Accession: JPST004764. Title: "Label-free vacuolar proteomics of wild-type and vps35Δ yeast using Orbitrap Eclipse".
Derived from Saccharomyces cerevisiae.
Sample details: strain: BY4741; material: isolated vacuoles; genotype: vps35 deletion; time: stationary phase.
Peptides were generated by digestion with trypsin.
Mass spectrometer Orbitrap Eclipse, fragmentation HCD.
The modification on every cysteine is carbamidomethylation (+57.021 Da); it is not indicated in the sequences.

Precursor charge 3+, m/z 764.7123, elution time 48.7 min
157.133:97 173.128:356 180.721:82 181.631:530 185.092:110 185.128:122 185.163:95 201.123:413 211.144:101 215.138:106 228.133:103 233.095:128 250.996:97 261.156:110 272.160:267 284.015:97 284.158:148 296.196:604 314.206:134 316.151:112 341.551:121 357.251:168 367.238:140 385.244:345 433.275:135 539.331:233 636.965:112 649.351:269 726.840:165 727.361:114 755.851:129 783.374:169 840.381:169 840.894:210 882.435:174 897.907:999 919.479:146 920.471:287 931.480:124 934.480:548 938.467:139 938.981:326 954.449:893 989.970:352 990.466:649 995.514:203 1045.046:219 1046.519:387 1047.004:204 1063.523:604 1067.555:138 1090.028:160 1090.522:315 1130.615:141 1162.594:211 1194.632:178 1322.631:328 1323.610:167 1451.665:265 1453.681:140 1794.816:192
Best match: ISLAIN(deam)DIECVEGIDSETGKK
ID confidence: 85%
PTMs: deamidation on N6 | Elemental formula: C96H162N24O38S | Mass error: -2.3 ppm | Bonds covered: 13 of 20 | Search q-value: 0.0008
Peak annotations:
- 433.275: y4
- 649.351: y6
- 934.480: y9
- 1063.523: y10
- 1162.594: y11
- 1322.631: y12
- 1451.665: y13
- 840.381: y15(2+)
- 1794.816: y16
- 897.907: y16(2+)
- 954.449: y17(2+)
- 989.970: y18(2+)
- 1046.519: y19(2+)
- 1090.028: y20(2+)
- 201.123: b2
- 314.206: b3
- 385.244: b4
- 296.196: b3-18
- 367.238: b4-18
- 173.128: a2
- 357.251: a4
- 157.133: internal LA-28
- 185.128: internal LA
- 272.160: internal SLA
- 316.151: internal IDS
- 990.466: y18(2+) 13C
- 1090.522: y20(2+) 13C